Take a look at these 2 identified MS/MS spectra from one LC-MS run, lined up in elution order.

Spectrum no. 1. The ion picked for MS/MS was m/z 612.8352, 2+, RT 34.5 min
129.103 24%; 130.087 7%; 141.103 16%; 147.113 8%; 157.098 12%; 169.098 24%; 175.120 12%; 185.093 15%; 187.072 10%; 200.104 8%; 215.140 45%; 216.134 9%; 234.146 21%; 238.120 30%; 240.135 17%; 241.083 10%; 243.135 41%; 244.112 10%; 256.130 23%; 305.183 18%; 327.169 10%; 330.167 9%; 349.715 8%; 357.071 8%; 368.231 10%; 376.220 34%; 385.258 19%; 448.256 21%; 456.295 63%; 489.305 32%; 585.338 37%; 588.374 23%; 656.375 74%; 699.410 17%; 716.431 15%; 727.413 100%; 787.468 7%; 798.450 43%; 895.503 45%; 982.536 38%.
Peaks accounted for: y1 +R (175.120) | y3 +PL (385.258) | y4 +A (456.295) | y5 +E (585.338) | y6 +A (656.375) | y7 +A (727.413) | y8 +A (798.450) | y9 +P (895.503) | y9(2+) (448.256) | y10 +S (982.536) | b2 +LE (243.135) | b3 +S (330.167) | y3-NH3 (368.231) | a2 (215.140) | PA-CO internal (141.103) | SP-CO internal (157.098) | PA internal (169.098) | SP internal (185.093) | SPA-H2O internal (238.120) | PAA internal (240.135) | SPA internal (256.130) | SPAA internal (327.169)
Sequence: LESPAAAEAPLR (99%)
Elemental formula: C53H89N15O18
Calculated mass: 1223.6510 Da
Precursor mass error: +4.0 ppm
Bonds covered: 9 of 11
From protein: Ubiquitin carboxyl-terminal hydrolase MINDY-2 (MINDY2, Q8NBR6)
Precursor neutral mass: 1223.656 Da
Order not fixed by the main ion series: L1-E2, P10-L11

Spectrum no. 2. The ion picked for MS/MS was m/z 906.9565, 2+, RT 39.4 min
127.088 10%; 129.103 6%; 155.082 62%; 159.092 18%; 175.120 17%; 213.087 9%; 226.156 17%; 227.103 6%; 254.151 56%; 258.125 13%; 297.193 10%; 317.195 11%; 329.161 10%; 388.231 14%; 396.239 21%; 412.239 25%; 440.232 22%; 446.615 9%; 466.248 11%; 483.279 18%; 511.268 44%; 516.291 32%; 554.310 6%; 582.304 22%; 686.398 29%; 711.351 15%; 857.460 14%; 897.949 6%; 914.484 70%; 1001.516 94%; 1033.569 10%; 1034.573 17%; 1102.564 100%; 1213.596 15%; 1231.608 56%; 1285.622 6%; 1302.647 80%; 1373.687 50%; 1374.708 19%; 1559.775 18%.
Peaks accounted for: y1 +R (175.120) | y3 +AA (317.195) | y4 +A (388.231) | y6 +GA (516.291) | y8 +GL (686.398) | y10 +GN (857.460) | y11 +G (914.484) | y12 +S (1001.516) | y13 +T (1102.564) | y14 +E (1231.608) | y15 +A (1302.647) | y16 +A (1373.687) | y17 +W (1559.775) | b2 +PG (155.082) | b3 +V (254.151) | b4 +W (440.232) | b5 +A (511.268) | b6 +A (582.304) | b7 +E (711.351) | y14-H2O (1213.596) | y15-NH3 (1285.622) | a2 (127.088) | a3 (226.156) | a4 (412.239) | a6 (554.310) | prec-H2O(2+) (897.949) | WA internal (258.125) | WAA internal (329.161) | imm W (159.092)
Sequence: PGVWAAETSGGNGLGAAAAR (99%)
Elemental formula: C77H121N25O26
Calculated mass: 1811.8915 Da
Precursor mass error: +3.9 ppm
Bonds covered: 14 of 19
From protein: Ubiquitin carboxyl-terminal hydrolase MINDY-2 (MINDY2, Q8NBR6)
Precursor neutral mass: 1811.898 Da
Order not fixed by the main ion series: P1-G2, G11-N12, G13-L14, G15-A16

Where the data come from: Taxon: Homo sapiens. The experiment used HCD for fragmentation.